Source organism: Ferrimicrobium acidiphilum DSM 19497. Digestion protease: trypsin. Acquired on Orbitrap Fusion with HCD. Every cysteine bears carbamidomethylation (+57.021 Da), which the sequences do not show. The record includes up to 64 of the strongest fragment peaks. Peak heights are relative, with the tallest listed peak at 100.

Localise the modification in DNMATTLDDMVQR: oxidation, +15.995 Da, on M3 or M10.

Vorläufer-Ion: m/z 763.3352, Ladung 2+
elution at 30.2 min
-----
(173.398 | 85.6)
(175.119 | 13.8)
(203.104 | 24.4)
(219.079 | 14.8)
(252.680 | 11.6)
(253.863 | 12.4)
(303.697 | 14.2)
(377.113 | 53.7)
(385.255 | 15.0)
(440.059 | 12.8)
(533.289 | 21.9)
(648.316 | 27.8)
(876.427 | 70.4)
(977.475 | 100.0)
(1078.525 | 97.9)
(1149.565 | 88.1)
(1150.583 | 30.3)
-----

The evidence from y8 at 977.475, y9 at 1078.525 and y10 at 1149.565 fits M3 and not M10. The site turns out to be M3: DNM[Oxidation]ATTLDDMVQR.

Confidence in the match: 0.99
Fragment ions:
| m/z | ion |
|---|---|
| 175.119 | y1 |
| 203.104 | internal-TT |
| 219.079 | internal-M[Oxidation]A |
| 377.113 | b3 |
| 533.289 | y4 |
| 648.316 | y5 |
| 876.427 | y7 |
| 977.475 | y8 |
| 1078.525 | y9 |
| 1149.565 | y10 |